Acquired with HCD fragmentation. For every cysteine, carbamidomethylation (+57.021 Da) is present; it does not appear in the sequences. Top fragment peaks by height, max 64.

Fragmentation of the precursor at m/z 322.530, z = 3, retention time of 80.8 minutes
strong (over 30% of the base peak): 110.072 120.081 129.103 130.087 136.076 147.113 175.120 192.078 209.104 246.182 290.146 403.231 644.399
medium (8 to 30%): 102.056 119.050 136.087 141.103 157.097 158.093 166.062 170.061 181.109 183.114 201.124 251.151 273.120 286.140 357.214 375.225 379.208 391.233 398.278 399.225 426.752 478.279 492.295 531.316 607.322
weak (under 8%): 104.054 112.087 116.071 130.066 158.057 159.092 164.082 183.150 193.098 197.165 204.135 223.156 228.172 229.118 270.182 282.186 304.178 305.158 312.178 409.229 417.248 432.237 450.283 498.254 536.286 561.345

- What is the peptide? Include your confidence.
  LAHLGVQ(deam)VK (very strong)

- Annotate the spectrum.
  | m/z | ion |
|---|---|
| 110.072 | Imm-H |
| 129.103 | y1-H2O |
| 130.087 | y1-NH3 |
| 147.113 | y1 |
| 228.172 | y2-H2O |
| 246.182 | y2 |
| 270.182 | internal LGV |
| 286.140 | internal GVQ(deam) |
| 304.178 | b3-H2O |
| 357.214 | y3-H2O |
| 375.225 | y3 |
| 379.208 | internal AHLG |
| 391.233 | y7++ |
| 399.225 | internal LGVQ(deam) |
| 426.752 | y8++ |
| 492.295 | b5 |
| 531.316 | y5 |
| 644.399 | y6 |

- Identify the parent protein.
  Dolichyl-diphosphooligosaccharide--protein glycosyltransferase subunit 1 (RPN1, P04843), residues 81 to 89.

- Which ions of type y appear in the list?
  y1, y2, y3, y5, y6, y7 and y8.

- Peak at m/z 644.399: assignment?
  The annotation at m/z 644.399 is y6, which stands for the last 6 residues (LGVQVK), charge 1+.

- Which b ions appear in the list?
  b5.